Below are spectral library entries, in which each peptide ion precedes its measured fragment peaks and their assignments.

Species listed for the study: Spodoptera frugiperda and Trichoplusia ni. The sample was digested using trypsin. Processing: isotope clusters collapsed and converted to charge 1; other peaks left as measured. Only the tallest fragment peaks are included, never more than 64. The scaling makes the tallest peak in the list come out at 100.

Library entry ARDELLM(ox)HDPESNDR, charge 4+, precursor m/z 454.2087
110.0716 54 immonium H
113.0712 8
115.0869 9
120.0810 9
129.1024 25
130.0864 21
136.0757 81
147.1128 32
156.0768 22
158.0923 7 y1-NH3
173.1285 100
175.1190 47 y1
180.1019 7
181.0961 16
183.1491 6
186.0875 8
199.1077 6
200.1392 7
201.1234 14
204.0793 9
209.0906 16
211.1189 7 b2-NH3
215.0485 9
221.1033 13
232.0752 17
232.1107 6
253.0930 26
260.1969 7
285.1016 11
290.1454 11 y2
299.1387 12
317.2181 13
336.1300 9
340.1319 8
343.1723 15 b3
400.1279 10 internal M(ox)HD
404.1884 13 y3
418.2683 17
444.2199 19 a4
446.2723 16
447.1285 6
472.2144 53 b4
477.2487 14
491.2207 35 y4
513.2067 6
523.2741 6
529.3023 13
539.2911 9
557.3036 22 a5
575.3154 25
585.2994 26 b5
592.2767 6
602.2496 11 y5-H2O
674.3837 32
679.3702 10
681.2900 10
689.2903 7
698.3851 7 b6
699.2906 7
706.3182 41
717.3140 26 y6
845.4157 6 b7
1033.5070 19 b9-CH4SO
1097.5072 31 b9
Certainty: confident, 99%